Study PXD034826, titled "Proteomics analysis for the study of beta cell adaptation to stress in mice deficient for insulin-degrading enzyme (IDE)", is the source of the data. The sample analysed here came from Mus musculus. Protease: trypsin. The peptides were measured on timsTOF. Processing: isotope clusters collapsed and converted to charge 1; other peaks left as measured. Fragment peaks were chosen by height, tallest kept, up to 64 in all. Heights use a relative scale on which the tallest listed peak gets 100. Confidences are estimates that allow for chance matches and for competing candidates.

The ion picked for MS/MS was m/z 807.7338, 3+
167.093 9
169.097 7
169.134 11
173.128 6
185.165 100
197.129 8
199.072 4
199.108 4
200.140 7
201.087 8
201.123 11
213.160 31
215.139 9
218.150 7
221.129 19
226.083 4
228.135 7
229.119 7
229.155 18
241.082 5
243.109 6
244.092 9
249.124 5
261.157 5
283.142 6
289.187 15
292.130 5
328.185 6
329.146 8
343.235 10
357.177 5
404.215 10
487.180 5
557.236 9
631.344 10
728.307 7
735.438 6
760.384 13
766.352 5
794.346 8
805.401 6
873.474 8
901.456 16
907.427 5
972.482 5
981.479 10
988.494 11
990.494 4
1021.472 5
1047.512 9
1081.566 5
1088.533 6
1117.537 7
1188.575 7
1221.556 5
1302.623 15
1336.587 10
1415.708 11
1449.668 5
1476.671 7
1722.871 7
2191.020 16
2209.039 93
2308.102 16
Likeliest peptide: LVDDQQLH[Carbamidomethyl]LNAEDIENLDAAK
Confidence in the match: 75%
Measured neutral mass: 2420.180 Da
Assignments:
mz,ion
185.17,a2
200.14,y2-H2O
201.09,internal AE
201.12,y2-NH3
213.16,b2
218.15,y2
228.14,internal LN
229.12,internal DI
244.09,internal DQ
289.19,y3
328.19,b3
357.18,internal IEN
404.22,y4
487.18,internal DDQQ
631.34,y6
760.38,y7
766.35,b13-NH3++
805.40,y14++
873.47,y8
981.48,y17-NH3++
988.49,y9
1047.51,y18++
1117.54,y10
1188.58,y11
1302.62,y12
1415.71,y13
1722.87,y15
2191.02,y19-H2O
2209.04,y19
2308.10,y20